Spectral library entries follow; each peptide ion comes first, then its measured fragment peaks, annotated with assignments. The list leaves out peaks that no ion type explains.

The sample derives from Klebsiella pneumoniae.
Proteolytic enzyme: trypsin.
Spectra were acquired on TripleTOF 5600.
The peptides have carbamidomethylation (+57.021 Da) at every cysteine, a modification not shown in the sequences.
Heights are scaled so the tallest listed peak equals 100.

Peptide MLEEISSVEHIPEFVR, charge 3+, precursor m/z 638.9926
86.096 55 immonium L/I
104.054 28 immonium M
110.070 23 immonium H
120.079 16 immonium F
217.134 75 a2
245.136 18 b2
372.181 10 int. LEE
374.176 20 b3
550.310 11 y4
647.353 100 y5
760.434 13 y6
897.502 33 y7
1026.551 26 y8
1125.615 8 y9
1212.627 5 y10
1412.756 5 y12
Estimated confidence: 99%

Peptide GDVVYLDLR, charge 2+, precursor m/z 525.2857
86.094 24 immonium L/I
244.134 9 a3
271.173 14 y2-NH3
272.124 29 b3
288.200 100 y2
353.189 9 b4-H2O
392.177 9 int. YLD
516.311 16 y4
679.385 52 y5
778.437 18 y6
877.523 7 y7
Estimated confidence: 99%